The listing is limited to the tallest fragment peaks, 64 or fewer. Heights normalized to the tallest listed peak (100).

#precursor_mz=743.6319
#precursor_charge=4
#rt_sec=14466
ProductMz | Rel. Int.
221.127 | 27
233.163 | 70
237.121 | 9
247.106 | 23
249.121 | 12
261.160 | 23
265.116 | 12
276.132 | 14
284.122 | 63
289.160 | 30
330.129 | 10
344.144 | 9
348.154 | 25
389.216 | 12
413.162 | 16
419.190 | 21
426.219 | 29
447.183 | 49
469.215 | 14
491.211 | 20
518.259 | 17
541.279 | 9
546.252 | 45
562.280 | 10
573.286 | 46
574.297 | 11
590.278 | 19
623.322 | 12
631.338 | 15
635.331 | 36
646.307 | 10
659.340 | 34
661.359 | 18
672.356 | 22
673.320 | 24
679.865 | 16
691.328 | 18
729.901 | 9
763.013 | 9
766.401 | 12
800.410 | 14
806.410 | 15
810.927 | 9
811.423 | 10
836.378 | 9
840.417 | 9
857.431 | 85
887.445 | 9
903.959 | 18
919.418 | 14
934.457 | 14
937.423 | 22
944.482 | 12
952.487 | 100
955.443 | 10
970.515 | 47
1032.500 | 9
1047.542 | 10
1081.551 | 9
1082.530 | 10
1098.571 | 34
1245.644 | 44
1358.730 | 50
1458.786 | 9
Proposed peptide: FIDN[+0.9840]VTYTLPGEYVLFQLGQVFHNR
Posterior probability: 0.95
Runners-up: none close
PTMs: deamidation on N4 | Share of listed intensity explained: 78% | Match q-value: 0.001
Marked peaks: 233.16: a2 | 237.12: TY-CO internal | 247.11: TY-H2O internal | 261.16: b2 | 265.12: TY internal | 276.13: FQ internal | 284.12: PGE internal | 289.16: y2 | 330.13: DN[+0.9840]V internal | 344.14: IDN[+0.9840] internal | 389.22: LFQ internal | 426.22: y3 | 447.18: PGEY internal | 491.21: b4 | 541.28: y9-NH3++ | 546.25: PGEYV internal | 562.28: a5 | 573.29: y4 | 590.28: b5 | 623.32: y10++ | 635.33: y16+++ | 659.34: PGEYVL internal | 672.36: y5 | 673.32: b6-H2O | 679.87: y11++ | 691.33: b6 | 800.41: y6 | 810.93: y13++ | 811.42: y13++ iso1 | 836.38: b7-H2O | 840.42: y7-NH3 | 857.43: y7 | 903.96: y15++ | 937.42: b8-H2O | 952.49: y16++ | 955.44: b8 | 970.52: y8 | 1081.55: y9-NH3 | 1098.57: y9 | 1245.64: y10 | 1358.73: y11

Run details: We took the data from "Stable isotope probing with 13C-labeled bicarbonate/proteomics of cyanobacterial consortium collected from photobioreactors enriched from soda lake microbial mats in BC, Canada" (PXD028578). Species of origin: Phormidium sp. OSCR. Sample details: material: cell pellet; treatment: 13C-bicarbonate (2% 13C); setting: stirred photobioreactor, 16:8 h light:dark. Protease for the digest: trypsin. Fragment spectra were generated by HCD and measured on Q Exactive.